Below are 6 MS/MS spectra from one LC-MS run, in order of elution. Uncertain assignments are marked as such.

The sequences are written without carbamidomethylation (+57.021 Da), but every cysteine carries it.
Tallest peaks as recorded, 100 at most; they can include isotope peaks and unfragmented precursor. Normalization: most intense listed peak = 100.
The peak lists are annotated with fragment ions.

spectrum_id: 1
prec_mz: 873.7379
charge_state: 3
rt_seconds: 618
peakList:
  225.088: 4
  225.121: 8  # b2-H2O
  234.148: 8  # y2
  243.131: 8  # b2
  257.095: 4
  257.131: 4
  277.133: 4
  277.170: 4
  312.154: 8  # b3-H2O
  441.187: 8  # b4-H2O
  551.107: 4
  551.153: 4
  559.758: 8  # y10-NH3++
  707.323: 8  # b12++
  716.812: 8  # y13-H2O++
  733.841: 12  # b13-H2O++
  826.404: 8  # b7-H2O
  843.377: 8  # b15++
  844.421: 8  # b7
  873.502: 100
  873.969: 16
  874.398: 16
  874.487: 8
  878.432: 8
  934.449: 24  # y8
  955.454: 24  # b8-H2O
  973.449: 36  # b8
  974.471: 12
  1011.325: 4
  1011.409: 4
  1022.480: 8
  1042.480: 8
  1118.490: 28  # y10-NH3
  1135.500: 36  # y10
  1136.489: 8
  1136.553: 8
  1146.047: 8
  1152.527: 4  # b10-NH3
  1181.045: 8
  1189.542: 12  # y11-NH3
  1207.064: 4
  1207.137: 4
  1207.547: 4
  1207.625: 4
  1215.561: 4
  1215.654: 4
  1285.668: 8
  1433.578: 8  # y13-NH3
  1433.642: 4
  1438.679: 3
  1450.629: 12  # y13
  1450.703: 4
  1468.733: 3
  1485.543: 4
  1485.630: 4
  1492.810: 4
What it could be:
1. ELSETRQEPVDEANSNENETISK: 90%
Monoisotopic mass: 2618.1944 Da
Matched intensity: 48%
Bond coverage: 8 of 22

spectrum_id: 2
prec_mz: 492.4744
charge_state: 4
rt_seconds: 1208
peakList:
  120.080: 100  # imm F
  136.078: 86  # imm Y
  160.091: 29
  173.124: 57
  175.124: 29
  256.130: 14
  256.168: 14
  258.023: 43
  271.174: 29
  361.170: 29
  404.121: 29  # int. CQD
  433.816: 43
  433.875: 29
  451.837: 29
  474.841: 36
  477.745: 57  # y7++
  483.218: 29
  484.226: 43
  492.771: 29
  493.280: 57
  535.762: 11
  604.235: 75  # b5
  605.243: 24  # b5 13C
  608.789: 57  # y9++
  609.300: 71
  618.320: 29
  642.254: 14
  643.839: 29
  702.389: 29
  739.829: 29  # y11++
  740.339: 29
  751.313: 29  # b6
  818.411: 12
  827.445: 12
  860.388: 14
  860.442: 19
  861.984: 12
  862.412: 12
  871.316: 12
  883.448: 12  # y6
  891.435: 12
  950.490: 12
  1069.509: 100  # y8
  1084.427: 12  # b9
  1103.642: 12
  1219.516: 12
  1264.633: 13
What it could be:
1. TVCQDFFDAYKECKR: 90%
Monoisotopic mass: 1965.8713 Da
Matched intensity: 40%
Bond coverage: 6 of 14

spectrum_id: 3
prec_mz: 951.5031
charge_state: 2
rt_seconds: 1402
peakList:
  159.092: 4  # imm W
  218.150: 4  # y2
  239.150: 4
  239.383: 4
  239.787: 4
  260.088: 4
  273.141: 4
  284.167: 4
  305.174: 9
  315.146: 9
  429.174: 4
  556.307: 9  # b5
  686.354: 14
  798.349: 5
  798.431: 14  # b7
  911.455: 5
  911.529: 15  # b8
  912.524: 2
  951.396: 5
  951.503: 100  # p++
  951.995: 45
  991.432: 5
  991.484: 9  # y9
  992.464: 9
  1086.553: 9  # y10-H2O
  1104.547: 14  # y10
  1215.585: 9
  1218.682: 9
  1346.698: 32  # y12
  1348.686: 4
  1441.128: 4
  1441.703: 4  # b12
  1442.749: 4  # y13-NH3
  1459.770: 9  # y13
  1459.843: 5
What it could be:
1. ANEKLEILWNTEGVSAK: 90%
Monoisotopic mass: 1900.9894 Da
Matched intensity: 58%
Bond coverage: 6 of 16

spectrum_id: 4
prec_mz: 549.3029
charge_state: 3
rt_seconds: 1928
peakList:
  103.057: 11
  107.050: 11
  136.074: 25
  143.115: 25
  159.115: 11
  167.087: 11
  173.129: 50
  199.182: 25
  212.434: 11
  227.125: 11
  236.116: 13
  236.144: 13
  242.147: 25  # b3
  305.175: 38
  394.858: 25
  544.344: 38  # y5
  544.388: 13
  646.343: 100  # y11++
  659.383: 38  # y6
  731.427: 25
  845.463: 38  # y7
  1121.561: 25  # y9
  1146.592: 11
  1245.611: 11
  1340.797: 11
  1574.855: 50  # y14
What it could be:
1. AGLLGLEFWDPATKK: 99%
Monoisotopic mass: 1644.8875 Da
Matched intensity: 47%
Bond coverage: 7 of 14

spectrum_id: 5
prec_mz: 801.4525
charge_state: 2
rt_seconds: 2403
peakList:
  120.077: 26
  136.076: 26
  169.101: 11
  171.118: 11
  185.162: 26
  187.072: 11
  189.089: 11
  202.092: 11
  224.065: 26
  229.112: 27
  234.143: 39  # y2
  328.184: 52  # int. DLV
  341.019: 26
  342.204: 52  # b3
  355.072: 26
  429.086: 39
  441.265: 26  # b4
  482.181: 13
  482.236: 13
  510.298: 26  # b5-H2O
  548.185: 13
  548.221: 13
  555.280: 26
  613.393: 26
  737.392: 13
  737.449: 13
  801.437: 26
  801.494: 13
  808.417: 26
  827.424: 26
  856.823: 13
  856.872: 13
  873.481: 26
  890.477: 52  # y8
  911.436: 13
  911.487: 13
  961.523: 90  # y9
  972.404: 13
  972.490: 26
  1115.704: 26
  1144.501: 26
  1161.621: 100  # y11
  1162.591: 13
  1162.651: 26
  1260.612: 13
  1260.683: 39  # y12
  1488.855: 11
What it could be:
1. IDLVSLADEISIVSK: 90%
Monoisotopic mass: 1600.8924 Da
Matched intensity: 40%
Bond coverage: 5 of 14

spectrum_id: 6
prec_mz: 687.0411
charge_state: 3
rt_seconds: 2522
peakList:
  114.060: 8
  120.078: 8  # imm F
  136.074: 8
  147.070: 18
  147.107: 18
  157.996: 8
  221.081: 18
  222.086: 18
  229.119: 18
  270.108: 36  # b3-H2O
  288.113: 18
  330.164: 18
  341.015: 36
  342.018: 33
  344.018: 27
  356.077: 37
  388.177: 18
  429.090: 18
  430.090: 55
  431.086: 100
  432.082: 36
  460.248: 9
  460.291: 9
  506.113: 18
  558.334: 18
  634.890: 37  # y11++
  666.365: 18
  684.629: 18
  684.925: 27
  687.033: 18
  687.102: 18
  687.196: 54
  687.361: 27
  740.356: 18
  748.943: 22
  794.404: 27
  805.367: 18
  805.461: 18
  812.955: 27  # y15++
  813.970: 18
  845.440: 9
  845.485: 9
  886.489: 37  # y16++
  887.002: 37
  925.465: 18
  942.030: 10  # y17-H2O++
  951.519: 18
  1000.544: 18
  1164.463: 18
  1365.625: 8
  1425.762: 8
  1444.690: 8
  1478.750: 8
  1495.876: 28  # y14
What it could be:
1. GTEFEGAVVALFHLLGSRR: 60%

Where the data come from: Proteolytic enzyme: trypsin. Instrument for these spectra: TripleTOF 6600+.